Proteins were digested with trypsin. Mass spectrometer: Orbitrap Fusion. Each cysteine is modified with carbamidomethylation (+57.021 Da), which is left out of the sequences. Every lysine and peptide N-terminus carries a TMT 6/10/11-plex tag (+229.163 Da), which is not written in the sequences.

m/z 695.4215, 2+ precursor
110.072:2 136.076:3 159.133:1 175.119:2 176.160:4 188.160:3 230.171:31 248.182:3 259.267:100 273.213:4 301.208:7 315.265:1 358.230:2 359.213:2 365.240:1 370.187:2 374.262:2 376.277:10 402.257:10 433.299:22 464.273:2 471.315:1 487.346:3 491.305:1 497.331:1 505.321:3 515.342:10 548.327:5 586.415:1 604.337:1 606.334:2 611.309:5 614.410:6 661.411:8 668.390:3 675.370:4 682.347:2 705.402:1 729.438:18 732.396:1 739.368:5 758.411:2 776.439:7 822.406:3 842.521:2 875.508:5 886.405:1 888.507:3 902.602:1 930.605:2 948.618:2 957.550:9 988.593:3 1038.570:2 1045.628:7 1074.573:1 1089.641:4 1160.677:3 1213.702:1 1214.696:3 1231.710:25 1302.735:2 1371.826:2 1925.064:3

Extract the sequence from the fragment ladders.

A neutral mass of 1388.828 Da follows from the precursor at m/z 695.4215 with charge 2+.

y-ion series, C-terminus onward, starting at 19.018 (water plus a proton):
y1 376.277: +357.259 = K(+229.16)
y2 433.299: +57.022 = G
y3 548.327: +115.028 = D
y4 661.411: +113.084 = L/I
y5 776.439: +115.028 = D
y6 875.508: +99.069 = V
y7 988.593: +113.085 = L/I
y8 1089.641: +101.048 = T
Last y ion to whole peptide (MH+): 300.19 = A with the terminal +229.16

Stepping through the b ions from the N-terminus, beginning from a proton (1.007):
b1 301.208: +300.201 = A with the terminal +229.16
b2 402.257: +101.049 = T
b3 515.342: +113.085 = L/I
b4 614.410: +99.068 = V
b5 729.438: +115.028 = D
b6 842.521: +113.083 = L/I
b7 957.550: +115.029 = D
From the last b ion to the whole peptide (MH+, less water): 414.28 = a gap that could be G + K(+229.16)

Spectrum assigned to ATLVDIDGK (calc. 1388.828 Da). The masses do not tell L from I, so that choice is not read from the ladders.

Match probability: 99%
Fragment ions: [(230.171, "intact tag"), (433.299, "y2"), (729.438, "b5"), (515.342, "b3"), (402.257, "b2"), (376.277, "y1"), (957.550, "b7"), (661.411, "y4"), (301.208, "b1"), (776.439, "y5"), (614.410, "b4"), (548.327, "y3"), (875.508, "y6"), (273.213, "a1"), (1089.641, "y8"), (487.346, "a3"), (988.593, "y7"), (374.262, "a2"), (842.521, "b6"), (497.331, "b3-H2O"), (586.415, "a4")]